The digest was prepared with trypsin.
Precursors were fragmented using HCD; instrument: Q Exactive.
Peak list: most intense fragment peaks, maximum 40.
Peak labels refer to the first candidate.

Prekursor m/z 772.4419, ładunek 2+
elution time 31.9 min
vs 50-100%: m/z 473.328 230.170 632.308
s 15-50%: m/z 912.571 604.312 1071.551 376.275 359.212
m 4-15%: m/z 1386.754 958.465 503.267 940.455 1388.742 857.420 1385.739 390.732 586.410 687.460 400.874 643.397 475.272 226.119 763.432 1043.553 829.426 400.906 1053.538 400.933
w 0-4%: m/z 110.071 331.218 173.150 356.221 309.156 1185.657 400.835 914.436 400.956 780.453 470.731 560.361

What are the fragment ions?
226.119 internal-PQ
230.170 tag ion
331.218 a1
359.212 b1
376.275 y1
473.328 y2
475.272 a3
503.267 b3
586.410 y3
604.312 a4
632.308 b4
687.460 y4
763.432 precursor-H2O^2+
829.426 a6
857.420 b6
912.571 y6
940.455 b7-H2O
958.465 b7
1043.553 a8
1053.538 b8-H2O
1071.551 b8
1185.657 y9

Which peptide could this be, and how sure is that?
(+229.16)-EGSEPQTLPK(+229.16)
Chance of being right: 0.99
Alternatives: -

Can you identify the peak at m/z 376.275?
The peak at m/z 376.275 belongs to y1, i.e. the last residue (K), charge 1+.

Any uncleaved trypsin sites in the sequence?
None.

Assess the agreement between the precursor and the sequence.
The calculated m/z equals 772.4402; accordingly, the error equals +2.2 ppm.

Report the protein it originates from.
Calpastatin (Cast, P27321), residues 94 to 103.